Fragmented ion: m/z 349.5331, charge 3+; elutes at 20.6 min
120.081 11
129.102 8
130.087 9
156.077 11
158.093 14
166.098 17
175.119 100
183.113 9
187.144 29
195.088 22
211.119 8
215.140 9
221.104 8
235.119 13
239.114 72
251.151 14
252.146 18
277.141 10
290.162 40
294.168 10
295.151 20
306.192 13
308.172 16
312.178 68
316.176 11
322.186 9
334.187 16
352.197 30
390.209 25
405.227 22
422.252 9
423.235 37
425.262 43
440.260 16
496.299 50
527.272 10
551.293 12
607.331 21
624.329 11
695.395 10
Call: HTLAQALHR
Estimated confidence: 99%
PTMs: none | Chemical formula: C45H75N17O12 | Precursor mass error: -0.6 ppm | Share of listed intensity explained: 68% | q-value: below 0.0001 | Neutral mass: 1045.577 Da | Order not fixed by the main ion series: H1-T2
Peak annotations:
mz,ion
175.119,y1
312.178,y2
425.262,y3
496.299,y4
695.395,y6
239.114,b2
352.197,b3
423.235,b4
551.293,b5
158.093,y1-NH3
294.168,y2-H2O
295.151,y2-NH3
607.331,y5-NH3
221.104,b2-H2O
334.187,b3-H2O
405.227,b4-H2O
211.119,a2
187.144,int TL-CO
215.140,int TL
251.151,int LH
322.186,int ALH

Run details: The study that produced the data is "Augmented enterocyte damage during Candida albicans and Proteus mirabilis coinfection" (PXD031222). The study covers Candida albicans and Proteus mirabilis HI4320. Experimental condition: strain: HI4320; medium: KBM cell culture medium; treatment: none (unconditioned medium); time: 5 h. Digestion of the proteins employed trypsin. Instrument for these spectra: Q Exactive HF.